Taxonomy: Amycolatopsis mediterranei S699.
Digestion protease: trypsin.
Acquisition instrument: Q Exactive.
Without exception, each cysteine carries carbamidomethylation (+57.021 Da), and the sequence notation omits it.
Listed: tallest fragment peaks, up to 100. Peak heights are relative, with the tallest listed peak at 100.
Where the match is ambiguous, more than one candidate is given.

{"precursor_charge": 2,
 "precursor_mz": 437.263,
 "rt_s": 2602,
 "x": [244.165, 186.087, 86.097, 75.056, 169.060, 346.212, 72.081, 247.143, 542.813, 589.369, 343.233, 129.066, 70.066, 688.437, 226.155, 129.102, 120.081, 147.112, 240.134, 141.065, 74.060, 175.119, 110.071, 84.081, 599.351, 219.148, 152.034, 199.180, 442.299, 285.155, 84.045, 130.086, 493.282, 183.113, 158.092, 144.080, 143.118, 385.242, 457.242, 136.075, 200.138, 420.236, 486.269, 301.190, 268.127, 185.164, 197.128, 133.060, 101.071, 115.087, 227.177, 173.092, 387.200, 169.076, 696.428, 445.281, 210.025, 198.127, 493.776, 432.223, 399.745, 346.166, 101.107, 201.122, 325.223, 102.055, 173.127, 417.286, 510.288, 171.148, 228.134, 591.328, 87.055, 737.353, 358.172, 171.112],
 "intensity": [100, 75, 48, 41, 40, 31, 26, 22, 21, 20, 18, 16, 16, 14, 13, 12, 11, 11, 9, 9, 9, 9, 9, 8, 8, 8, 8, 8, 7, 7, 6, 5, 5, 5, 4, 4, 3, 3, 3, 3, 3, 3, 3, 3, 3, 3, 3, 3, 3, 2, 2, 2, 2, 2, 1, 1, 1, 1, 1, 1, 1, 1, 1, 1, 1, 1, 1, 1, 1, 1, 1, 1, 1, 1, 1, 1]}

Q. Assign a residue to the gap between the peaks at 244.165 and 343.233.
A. The observed gap, 99.068, agrees with the residue mass of valine (V), 99.068.

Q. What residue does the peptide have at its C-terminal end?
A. Lysine (K)

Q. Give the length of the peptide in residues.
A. A total of 8 residues.

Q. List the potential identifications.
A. GQVFVVPK
Probability: 0.99

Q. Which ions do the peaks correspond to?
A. y1 147.112, y2 244.165, y3 343.233, y4 442.299, y5 589.369, y6 688.437, b2 186.087, b3 285.155, b4 432.223, y1-H2O 129.102, y1-NH3 130.086, y2-H2O 226.155, y3-H2O 325.223, b2-NH3 169.060, b3-NH3 268.127, a2 158.092, int(VP) 197.128, int(QV-CO) 200.138, int(VF-CO) 219.148, int(QV) 228.134, int(VF) 247.143, int(VFV) 346.212, int(VFVV) 445.281, imm P 70.066, imm V 72.081, imm Q-NH3 84.045, imm K-NH3 84.081, imm Q 101.071, imm K 101.107, imm F 120.081

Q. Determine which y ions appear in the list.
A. y1, y2, y3, y4, y5 and y6.